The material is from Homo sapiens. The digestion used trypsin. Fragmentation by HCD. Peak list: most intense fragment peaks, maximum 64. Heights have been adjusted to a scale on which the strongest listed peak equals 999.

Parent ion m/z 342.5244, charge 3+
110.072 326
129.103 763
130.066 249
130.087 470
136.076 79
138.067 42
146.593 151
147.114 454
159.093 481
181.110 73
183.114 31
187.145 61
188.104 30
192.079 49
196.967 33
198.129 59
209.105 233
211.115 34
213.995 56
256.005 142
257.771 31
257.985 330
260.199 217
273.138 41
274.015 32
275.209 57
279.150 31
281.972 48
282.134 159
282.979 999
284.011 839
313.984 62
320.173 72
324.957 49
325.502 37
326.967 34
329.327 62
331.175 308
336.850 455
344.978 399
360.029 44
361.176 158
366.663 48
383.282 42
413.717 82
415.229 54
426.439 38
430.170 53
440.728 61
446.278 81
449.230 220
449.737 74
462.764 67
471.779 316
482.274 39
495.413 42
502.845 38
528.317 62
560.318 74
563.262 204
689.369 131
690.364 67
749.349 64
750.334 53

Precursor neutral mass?
Neutral mass = 3 × (m/z − 1.00728) = 1024.551 Da.

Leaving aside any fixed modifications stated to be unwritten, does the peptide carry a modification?
None.

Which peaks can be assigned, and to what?
y1 +K = 147.114, y2 +L = 260.199, y3 +W = 446.278, y4 +N = 560.318, y5 +E = 689.369, y6++ +H = 413.717, y7++ +A = 449.230, y1-H2O = 129.103, y1-NH3 = 130.087, y7-NH3++ = 440.728, b2-NH3 = 183.114, b3-NH3 = 320.173, b5-NH3 = 563.262, b5-NH3++ = 282.134, b6-NH3 = 749.349, precursor-NH3+++ = 336.850, H immonium = 110.072, W immonium = 159.093

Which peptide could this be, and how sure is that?
KAHENWLK
Estimated confidence: 99%

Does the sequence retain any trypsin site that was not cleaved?
1, namely after K1.

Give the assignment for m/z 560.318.
The identity of the m/z 560.318 peak is y4: the last 4 residues (NWLK), charge 1+.

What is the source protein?
Transport and Golgi organization protein 1 homolog (MIA3, Q5JRA6), residues 1597 to 1604.

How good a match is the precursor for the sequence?
Error in ppm: +5.8 (calculated m/z 342.5224).